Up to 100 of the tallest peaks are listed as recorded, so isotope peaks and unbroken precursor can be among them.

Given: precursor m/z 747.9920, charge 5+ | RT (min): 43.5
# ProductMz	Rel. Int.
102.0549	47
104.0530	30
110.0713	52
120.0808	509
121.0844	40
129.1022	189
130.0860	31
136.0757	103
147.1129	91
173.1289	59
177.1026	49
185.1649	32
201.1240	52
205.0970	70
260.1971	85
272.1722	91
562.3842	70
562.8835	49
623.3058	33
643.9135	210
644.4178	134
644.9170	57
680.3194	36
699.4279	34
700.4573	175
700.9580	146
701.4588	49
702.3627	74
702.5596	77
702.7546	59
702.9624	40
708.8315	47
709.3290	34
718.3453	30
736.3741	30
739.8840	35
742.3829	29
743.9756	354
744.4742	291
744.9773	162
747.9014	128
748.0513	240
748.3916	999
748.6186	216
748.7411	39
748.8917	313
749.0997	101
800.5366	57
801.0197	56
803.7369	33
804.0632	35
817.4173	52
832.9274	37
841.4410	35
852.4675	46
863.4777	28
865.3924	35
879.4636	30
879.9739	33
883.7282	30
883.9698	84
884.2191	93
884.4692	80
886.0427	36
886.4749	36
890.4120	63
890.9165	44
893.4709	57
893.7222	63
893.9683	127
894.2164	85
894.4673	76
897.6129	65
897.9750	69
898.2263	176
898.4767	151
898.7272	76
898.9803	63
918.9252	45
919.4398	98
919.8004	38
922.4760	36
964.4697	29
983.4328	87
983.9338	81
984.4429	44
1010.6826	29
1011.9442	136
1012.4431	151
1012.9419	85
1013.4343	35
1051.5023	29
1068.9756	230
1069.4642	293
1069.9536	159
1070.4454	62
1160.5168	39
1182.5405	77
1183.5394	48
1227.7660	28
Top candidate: FGGFGRQDVSMPHFTDGEGNLSLYLLPRTALVLK (confidence 99%)
Modified residues: none
Monoisotopic mass: 3734.9243 Da
Precursor mass error: -0.2 ppm
Bonds covered: 19 of 33
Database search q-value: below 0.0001
Source protein: 1,4-alpha-glucan branching enzyme (Amuc_1751, B2UML3)
Protein positions: 630-663
Taxon: Akkermansia muciniphila
Interpreted peaks: y1 +K (147.1129); y2 +L (260.1971); y7 (800.5366); y9 +LP (1010.6826); y10(2+) +L (562.3842); y11(2+) +Y (643.9135); y12(2+) +L (700.4573); y13(2+) +S (743.9756); y16(2+) +GNL (886.0427); b2 +FG (205.0970); b8 (865.3924); b9 +V (964.4697); b10 +S (1051.5023); b11 +M (1182.5405); b13(2+) +PH (708.8315); b16(2+) +FTD (890.4120); b17(2+) +G (918.9252); b18(2+) +E (983.4328); b19(2+) +G (1011.9442); b20(2+) +N (1068.9756); y1-H2O (129.1022); y1-NH3 (130.0860); b22-NH3(2+) (1160.5168); a2 (177.1026); internal-LS-CO (173.1289); internal-LS (201.1240); Imm-E (102.0549); Imm-M (104.0530); Imm-H (110.0713); Imm-F (120.0808); Imm-Y (136.0757); Imm-F+i (121.0844); y10(2+)+i (562.8835); y11(2+)+i (644.4178); y11(2+)+2i (644.9170); y12(2+)+i (700.9580); y12(2+)+2i (701.4588); b13(2+)+i (709.3290); y13(2+)+i (744.4742); y13(2+)+2i (744.9773); b16(2+)+i (890.9165); b18(2+)+i (983.9338); b18(2+)+2i (984.4429); b19(2+)+i (1012.4431); b19(2+)+2i (1012.9419); b11+i (1183.5394)

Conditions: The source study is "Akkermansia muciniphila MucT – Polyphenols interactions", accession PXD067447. Species: Akkermansia muciniphila ATCC BAA-835. Sample conditions: strain: MucT (ATCC BAA-835); material: cells; medium: basal medium; treatment: vehicle control; time: 21 h. The protease here was trypsin. For these measurements the instrument was Orbitrap Exploris 480 and fragmentation was done by HCD.